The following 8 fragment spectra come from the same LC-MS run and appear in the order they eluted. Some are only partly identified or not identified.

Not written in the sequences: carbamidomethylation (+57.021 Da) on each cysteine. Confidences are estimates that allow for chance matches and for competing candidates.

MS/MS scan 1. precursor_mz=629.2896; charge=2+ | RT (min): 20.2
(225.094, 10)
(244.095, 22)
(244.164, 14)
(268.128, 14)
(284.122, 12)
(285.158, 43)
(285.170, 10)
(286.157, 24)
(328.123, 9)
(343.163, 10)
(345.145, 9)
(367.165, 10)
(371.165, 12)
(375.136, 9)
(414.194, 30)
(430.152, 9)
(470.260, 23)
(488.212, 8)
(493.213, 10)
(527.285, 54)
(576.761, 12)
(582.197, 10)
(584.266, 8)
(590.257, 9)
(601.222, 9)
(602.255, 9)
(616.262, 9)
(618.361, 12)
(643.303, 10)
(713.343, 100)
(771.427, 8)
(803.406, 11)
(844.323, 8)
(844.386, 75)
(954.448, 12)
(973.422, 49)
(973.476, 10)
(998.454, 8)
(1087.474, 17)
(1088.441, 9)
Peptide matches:
1. AVNEMGEGPEPK (0.99)
Calculated mass: 1256.5707 Da; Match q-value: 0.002; Specificity: one end was not made by the enzyme
Marked peaks: 244.164 -> y2, 470.260 -> y4, 527.285 -> y5, 713.343 -> y7, 844.386 -> y8, 973.422 -> y9, 1087.474 -> y10, 285.158 -> b3, 414.194 -> b4, 602.255 -> b6, 268.128 -> b3-NH3, 284.122 -> internal EGP, 343.163 -> internal VNE

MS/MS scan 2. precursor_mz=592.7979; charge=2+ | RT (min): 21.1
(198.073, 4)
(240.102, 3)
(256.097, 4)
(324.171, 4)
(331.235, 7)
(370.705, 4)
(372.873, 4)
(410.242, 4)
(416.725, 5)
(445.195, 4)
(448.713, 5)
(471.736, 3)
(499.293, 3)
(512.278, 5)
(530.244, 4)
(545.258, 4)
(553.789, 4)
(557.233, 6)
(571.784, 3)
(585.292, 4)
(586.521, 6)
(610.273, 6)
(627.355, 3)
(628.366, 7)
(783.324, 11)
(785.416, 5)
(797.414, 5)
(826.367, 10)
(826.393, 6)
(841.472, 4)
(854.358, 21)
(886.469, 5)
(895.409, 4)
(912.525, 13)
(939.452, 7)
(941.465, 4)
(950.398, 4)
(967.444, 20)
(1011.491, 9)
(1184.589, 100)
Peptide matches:
1. [+27.9949]-EDAGRPEALAK (0.85)
Calculated mass: 1183.5833 Da; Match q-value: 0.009
Marked peaks: 331.235 -> y3, 628.366 -> y6, 912.525 -> y9, 557.233 -> b5, 783.324 -> b7, 854.358 -> b8, 967.444 -> b9, 826.367 -> a8, 939.452 -> a9, 1184.589 -> precursor

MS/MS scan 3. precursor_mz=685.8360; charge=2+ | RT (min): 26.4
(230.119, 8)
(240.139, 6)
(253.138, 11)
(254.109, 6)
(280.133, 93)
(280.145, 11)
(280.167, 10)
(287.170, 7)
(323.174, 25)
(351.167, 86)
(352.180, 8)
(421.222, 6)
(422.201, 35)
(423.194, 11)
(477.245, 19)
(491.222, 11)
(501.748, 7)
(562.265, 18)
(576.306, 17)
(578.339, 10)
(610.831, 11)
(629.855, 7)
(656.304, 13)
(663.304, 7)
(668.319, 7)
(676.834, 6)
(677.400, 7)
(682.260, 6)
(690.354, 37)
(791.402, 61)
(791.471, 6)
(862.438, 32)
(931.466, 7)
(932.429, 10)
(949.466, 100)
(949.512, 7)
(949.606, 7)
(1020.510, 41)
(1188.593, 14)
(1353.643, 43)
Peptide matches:
1. [+27.9949]-PGPAASATNVGASSR (0.90)
Calculated mass: 1369.6586 Da; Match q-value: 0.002
Marked peaks: 477.245 -> y5, 576.306 -> y6, 690.354 -> y7, 791.402 -> y8, 862.438 -> y9, 949.466 -> y10, 1020.510 -> y11, 1188.593 -> y13, 280.133 -> b3, 351.167 -> b4, 422.201 -> b5, 931.466 -> y10-H2O, 932.429 -> y10-NH3, 501.748 -> y11-H2O²⁺, 491.222 -> b6-H2O, 562.265 -> b7-H2O, 663.304 -> b8-H2O, 323.174 -> a4, 676.834 -> precursor-H2O²⁺

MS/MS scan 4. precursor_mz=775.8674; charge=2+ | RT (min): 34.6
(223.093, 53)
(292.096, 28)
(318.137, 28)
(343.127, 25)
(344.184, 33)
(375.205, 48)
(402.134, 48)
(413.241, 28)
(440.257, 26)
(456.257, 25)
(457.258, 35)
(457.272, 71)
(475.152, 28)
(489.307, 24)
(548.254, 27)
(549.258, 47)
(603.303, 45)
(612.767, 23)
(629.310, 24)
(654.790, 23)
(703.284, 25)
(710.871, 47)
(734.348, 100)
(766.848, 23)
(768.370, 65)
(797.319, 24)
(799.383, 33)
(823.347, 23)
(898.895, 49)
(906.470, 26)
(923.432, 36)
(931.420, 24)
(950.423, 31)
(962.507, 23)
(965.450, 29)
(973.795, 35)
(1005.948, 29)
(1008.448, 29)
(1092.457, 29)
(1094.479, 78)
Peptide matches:
1. LLTESGSEMVEAER (0.80)
Marked peaks: 375.205 -> y3, 603.303 -> y5, 734.348 -> y6, 950.423 -> y8, 1094.479 -> y10, 457.272 -> b4, 799.383 -> b8-H2O, 344.184 -> internal LTE

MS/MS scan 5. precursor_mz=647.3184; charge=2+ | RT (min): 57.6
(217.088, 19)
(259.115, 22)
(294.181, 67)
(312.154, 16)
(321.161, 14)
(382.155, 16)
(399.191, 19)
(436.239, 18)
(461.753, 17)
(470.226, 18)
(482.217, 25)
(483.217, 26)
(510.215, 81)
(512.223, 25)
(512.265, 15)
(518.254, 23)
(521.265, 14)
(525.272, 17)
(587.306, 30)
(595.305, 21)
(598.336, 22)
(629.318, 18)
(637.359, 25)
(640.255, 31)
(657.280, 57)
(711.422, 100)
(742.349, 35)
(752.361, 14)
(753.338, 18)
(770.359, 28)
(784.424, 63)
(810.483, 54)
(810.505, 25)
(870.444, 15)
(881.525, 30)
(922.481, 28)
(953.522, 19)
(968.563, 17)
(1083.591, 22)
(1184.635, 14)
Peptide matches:
1. [+27.9949]-MVNHFITEFK (0.85)
Calculated mass: 1292.6223 Da; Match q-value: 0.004
Marked peaks: 294.181 -> y2, 637.359 -> y5, 784.424 -> y6, 259.115 -> b2, 510.215 -> b4, 657.280 -> b5, 770.359 -> b6, 640.255 -> b5-NH3, 752.361 -> b6-H2O, 753.338 -> b6-NH3, 482.217 -> a4, 512.265 -> internal NHFI

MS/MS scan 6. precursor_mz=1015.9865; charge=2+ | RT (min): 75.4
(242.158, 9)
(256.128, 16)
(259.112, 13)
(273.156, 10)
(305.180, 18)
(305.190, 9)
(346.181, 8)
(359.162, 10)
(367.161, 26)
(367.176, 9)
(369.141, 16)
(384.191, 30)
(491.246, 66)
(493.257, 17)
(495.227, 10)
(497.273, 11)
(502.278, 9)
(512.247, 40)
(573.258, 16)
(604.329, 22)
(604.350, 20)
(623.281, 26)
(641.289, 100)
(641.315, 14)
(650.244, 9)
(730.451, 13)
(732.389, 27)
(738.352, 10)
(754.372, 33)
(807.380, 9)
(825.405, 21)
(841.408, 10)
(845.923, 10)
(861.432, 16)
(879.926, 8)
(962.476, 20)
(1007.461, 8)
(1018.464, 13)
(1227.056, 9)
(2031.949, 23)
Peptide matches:
1. [+27.9949]-NLQQEISDLTEQIGETGK (0.70)
2. [+27.9949]-NLQQEISDLTEQLGETGK (0.20)
Marked peaks, taking the likeliest candidate: 305.180 -> y3, 491.246 -> y5, 604.329 -> y6, 732.389 -> y7, 861.432 -> y8, 962.476 -> y9, 256.128 -> b2, 384.191 -> b3, 512.247 -> b4, 641.289 -> b5, 754.372 -> b6, 841.408 -> b7, 879.926 -> y16-NH3²⁺, 367.161 -> b3-NH3, 495.227 -> b4-NH3, 623.281 -> b5-H2O

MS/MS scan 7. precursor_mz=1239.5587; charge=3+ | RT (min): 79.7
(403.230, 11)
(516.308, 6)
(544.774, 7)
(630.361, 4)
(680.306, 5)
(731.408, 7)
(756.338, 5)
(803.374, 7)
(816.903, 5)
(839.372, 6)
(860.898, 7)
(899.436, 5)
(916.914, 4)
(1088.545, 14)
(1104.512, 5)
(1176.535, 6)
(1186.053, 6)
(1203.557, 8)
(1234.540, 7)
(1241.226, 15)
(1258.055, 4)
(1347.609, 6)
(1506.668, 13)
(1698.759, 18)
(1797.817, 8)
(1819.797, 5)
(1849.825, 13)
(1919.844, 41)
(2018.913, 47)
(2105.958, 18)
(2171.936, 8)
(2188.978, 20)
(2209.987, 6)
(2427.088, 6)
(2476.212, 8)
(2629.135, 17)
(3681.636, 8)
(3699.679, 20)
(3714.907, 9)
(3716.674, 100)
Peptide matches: no peptide assigned

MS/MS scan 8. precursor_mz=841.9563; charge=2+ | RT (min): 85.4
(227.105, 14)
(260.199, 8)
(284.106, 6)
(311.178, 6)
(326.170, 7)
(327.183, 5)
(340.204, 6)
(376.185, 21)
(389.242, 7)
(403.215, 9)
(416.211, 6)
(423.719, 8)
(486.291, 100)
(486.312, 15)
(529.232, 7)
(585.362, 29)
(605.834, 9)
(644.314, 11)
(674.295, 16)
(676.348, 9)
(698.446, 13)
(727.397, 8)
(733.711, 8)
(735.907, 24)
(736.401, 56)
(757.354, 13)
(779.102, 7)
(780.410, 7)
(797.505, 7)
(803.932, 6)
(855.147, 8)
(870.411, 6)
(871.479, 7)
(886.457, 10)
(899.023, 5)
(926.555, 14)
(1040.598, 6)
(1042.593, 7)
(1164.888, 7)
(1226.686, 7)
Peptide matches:
1. [+27.9949]-ALPFWNEVIVPEIK (0.85)
Calculated mass: 1681.9079 Da; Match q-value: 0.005
Marked peaks: 260.199 -> y2, 389.242 -> y3, 486.291 -> y4, 585.362 -> y5, 698.446 -> y6, 797.505 -> y7, 926.555 -> y8, 1040.598 -> y9, 1226.686 -> y10, 735.907 -> y12²⁺, 757.354 -> b6, 727.397 -> y12-NH3²⁺, 227.105 -> internal PE, 326.170 -> internal VPE, 674.295 -> internal PFWNE

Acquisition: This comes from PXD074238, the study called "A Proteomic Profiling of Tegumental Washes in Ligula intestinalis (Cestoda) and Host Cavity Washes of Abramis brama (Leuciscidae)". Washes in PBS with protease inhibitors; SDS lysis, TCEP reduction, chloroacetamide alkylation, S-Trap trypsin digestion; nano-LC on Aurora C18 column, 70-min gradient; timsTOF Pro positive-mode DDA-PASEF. Experimental condition: extract: PBS wash with protease inhibitors. The digest was prepared with trypsin. What were the spectra measured on? timsTOF Pro.